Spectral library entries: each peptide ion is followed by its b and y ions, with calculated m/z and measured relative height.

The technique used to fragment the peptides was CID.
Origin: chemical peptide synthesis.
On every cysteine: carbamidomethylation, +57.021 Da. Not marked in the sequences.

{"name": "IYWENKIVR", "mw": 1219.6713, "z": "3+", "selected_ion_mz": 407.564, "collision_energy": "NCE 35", "mz": [175.12, 258.19, 274.19, 277.15, 315.21, 379.73, 387.27, 417.71, 463.23, 472.77, 515.37, 523.79, 554.30, 592.28, 629.41, 758.45, 834.41], "ab": [13, 1, 21, 20, 36, 8, 29, 9, 5, 100, 1, 1, 58, 8, 5, 3, 2], "label": ["y_1", "y_4^2", "y_2", "b_2", "y_5^2", "y_6^2", "y_3", "b_6^2", "b_3", "y_7^2", "y_4", "b_8^2", "y_8^2", "b_4", "y_5", "y_6", "b_6"]}

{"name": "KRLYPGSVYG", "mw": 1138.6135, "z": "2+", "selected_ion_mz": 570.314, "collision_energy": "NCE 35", "mz": [239.10, 285.20, 338.17, 398.29, 401.73, 451.27, 482.22, 506.27, 532.80, 561.35, 579.28, 658.40, 715.42, 742.34, 802.46, 855.42, 901.53, 1011.53], "ab": [23, 1, 2, 3, 5, 57, 1, 2, 100, 78, 13, 2, 4, 2, 7, 1, 50, 1], "label": ["y_2", "b_2", "y_3", "b_3", "b_7^2", "b_8^2", "y_5", "y_9^2", "b_9^2", "b_4", "y_6", "b_5", "b_6", "y_7", "b_7", "y_8", "b_8", "y_9"]}

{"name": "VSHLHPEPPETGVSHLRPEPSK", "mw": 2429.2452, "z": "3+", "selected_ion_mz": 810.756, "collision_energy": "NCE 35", "mz": [279.15, 324.17, 331.20, 357.20, 413.74, 437.25, 482.27, 525.79, 557.29, 562.28, 574.31, 575.32, 612.80, 641.31, 654.36, 671.36, 690.85, 713.39, 718.88, 734.36, 767.40, 800.40, 802.89, 815.93, 826.48, 859.44, 880.45, 897.46, 928.98, 937.49, 963.54, 986.01, 997.51, 1050.57, 1054.05, 1122.58, 1123.55, 1142.58, 1206.66, 1281.62, 1307.71, 1380.69, 1436.75, 1533.80, 1630.85], "ab": [1, 4, 6, 2, 1, 7, 1, 5, 5, 2, 19, 6, 1, 5, 6, 3, 13, 8, 7, 9, 10, 10, 22, 29, 6, 2, 6, 1, 100, 9, 3, 4, 23, 30, 5, 2, 2, 4, 2, 2, 2, 1, 1, 2, 3], "label": ["y_5^2", "b_3", "y_3", "y_6^2", "y_7^2", "b_4", "y_8^2", "y_9^2", "y_5", "b_10^2", "b_5", "y_10^2", "b_11^2", "b_12^2", "y_12^2", "b_6", "b_13^2", "y_6", "y_13^2", "b_14^2", "y_14^2", "b_7", "b_15^2", "y_15^2", "y_7", "b_16^2", "y_16^2", "b_8", "y_17^2", "b_17^2", "y_8", "b_18^2", "y_18^2", "y_9", "y_19^2", "y_20^2", "b_10", "b_21^2", "y_11", "b_12", "y_12", "b_13", "y_13", "y_14", "y_15"]}

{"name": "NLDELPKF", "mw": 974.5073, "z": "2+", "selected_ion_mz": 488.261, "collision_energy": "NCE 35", "mz": [166.09, 228.13, 252.66, 294.18, 343.16, 374.70, 391.23, 405.72, 431.24, 472.20, 504.32, 585.29, 633.36, 682.34, 748.39, 810.44, 861.47], "ab": [9, 32, 2, 5, 4, 2, 42, 9, 9, 12, 9, 21, 13, 5, 100, 9, 2], "label": ["y_1", "b_2", "y_4^2", "y_2", "b_3", "y_6^2", "y_3", "b_7^2", "y_7^2", "b_4", "y_4", "b_5", "y_5", "b_6", "y_6", "b_7", "y_7"]}

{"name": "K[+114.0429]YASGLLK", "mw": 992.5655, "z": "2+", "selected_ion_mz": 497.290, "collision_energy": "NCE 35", "mz": [147.11, 260.20, 294.69, 311.15, 373.28, 376.22, 406.21, 424.24, 430.30, 477.25, 517.33, 564.28, 588.37, 621.30, 734.38, 751.43, 847.47], "ab": [8, 17, 1, 1, 5, 5, 32, 2, 15, 33, 32, 8, 100, 3, 28, 20, 37], "label": ["y_1", "y_2", "y_6^2", "b_5^2", "y_3", "y_7^2", "b_2", "b_7^2", "y_4", "b_3", "y_5", "b_4", "y_6", "b_5", "b_6", "y_7", "b_7"]}

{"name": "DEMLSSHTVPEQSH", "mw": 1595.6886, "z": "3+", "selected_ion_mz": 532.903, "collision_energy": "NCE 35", "mz": [156.08, 243.11, 245.08, 299.14, 348.67, 371.17, 376.12, 399.19, 400.67, 451.19, 467.72, 489.20, 500.21, 511.24, 549.25, 554.75, 576.23, 597.26, 611.30, 613.77, 663.27, 676.82, 677.80, 696.33, 721.32, 741.34, 797.38, 800.32, 901.37, 1000.44], "ab": [6, 2, 9, 43, 1, 2, 6, 2, 4, 17, 7, 15, 75, 39, 2, 16, 4, 100, 19, 17, 8, 27, 25, 3, 8, 5, 1, 1, 6, 13], "label": ["y_1", "y_2", "b_2", "y_5^2", "y_6^2", "y_3", "b_3", "y_7^2", "b_7^2", "b_8^2", "y_8^2", "b_4", "y_4", "y_9^2", "b_10^2", "y_10^2", "b_5", "y_5", "y_11^2", "b_11^2", "b_6", "y_12^2", "b_12^2", "y_6", "b_13^2", "y_13^2", "y_7", "b_7", "b_8", "b_9"]}

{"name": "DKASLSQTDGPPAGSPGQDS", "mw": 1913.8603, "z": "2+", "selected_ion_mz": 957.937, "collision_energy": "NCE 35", "mz": [349.14, 402.20, 406.16, 503.21, 515.28, 590.24, 602.31, 647.26, 718.30, 730.37, 755.36, 783.87, 815.35, 831.42, 847.90, 900.42, 905.42, 912.41, 946.45, 969.43, 1003.47, 1084.45, 1100.52, 1185.50, 1197.57, 1268.61, 1313.56, 1325.63, 1400.59, 1412.67, 1513.68, 1566.74, 1600.71, 1671.75], "ab": [2, 2, 1, 100, 13, 14, 6, 19, 3, 21, 2, 1, 13, 15, 13, 7, 42, 41, 45, 40, 32, 14, 8, 24, 4, 54, 8, 19, 24, 96, 4, 3, 4, 4], "label": ["y_3", "b_4", "y_4", "y_5", "b_5", "y_6", "b_6", "y_7", "y_8", "b_7", "b_16^2", "b_17^2", "y_9", "b_8", "b_18^2", "y_19^2", "b_19^2", "y_10", "b_9", "y_11", "b_10", "y_12", "b_11", "y_13", "b_12", "b_13", "y_14", "b_14", "y_15", "b_15", "y_16", "b_17", "y_17", "y_18"]}

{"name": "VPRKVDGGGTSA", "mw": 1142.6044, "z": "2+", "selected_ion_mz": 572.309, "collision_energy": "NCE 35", "mz": [177.09, 335.16, 353.23, 376.72, 392.18, 433.75, 449.20, 474.25, 481.32, 484.27, 522.78, 527.79, 564.23, 580.39, 663.29, 695.42, 752.44, 791.39, 809.46, 866.48, 947.49, 967.53, 1044.54], "ab": [2, 6, 8, 2, 2, 12, 28, 10, 10, 98, 46, 94, 8, 18, 2, 100, 8, 12, 12, 14, 4, 6, 2], "label": ["y_2", "y_4", "b_3", "b_7^2", "y_5", "b_9^2", "y_6", "y_10^2", "b_4", "b_10^2", "y_11^2", "b_11^2", "y_7", "b_5", "y_8", "b_6", "b_7", "y_9", "b_8", "b_9", "y_10", "b_10", "y_11"]}

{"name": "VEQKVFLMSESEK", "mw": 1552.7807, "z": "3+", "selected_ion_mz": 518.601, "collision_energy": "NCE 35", "mz": [229.12, 290.13, 292.67, 355.65, 357.18, 363.19, 366.21, 412.20, 422.75, 485.27, 488.27, 492.23, 535.27, 579.26, 584.34, 599.31, 639.82, 663.34, 710.30, 727.86, 731.41, 823.39, 844.49, 970.46, 975.53], "ab": [11, 1, 1, 8, 5, 2, 2, 4, 9, 4, 12, 6, 1, 30, 5, 71, 1, 100, 27, 20, 8, 7, 9, 2, 1], "label": ["b_2", "y_5^2", "b_5^2", "y_6^2", "b_3", "y_3", "b_6^2", "y_7^2", "b_7^2", "b_4", "b_8^2", "y_4", "y_9^2", "y_5", "b_5", "y_10^2", "b_11^2", "y_11^2", "y_6", "y_12^2", "b_6", "y_7", "b_7", "y_8", "b_8"]}

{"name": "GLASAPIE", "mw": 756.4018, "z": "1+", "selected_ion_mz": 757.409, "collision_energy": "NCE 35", "mz": [261.14, 358.20, 400.22, 429.23, 497.27, 516.27, 587.30, 610.36], "ab": [2, 100, 13, 8, 3, 6, 5, 19], "label": ["y_2", "y_3", "b_5", "y_4", "b_6", "y_5", "y_6", "b_7"]}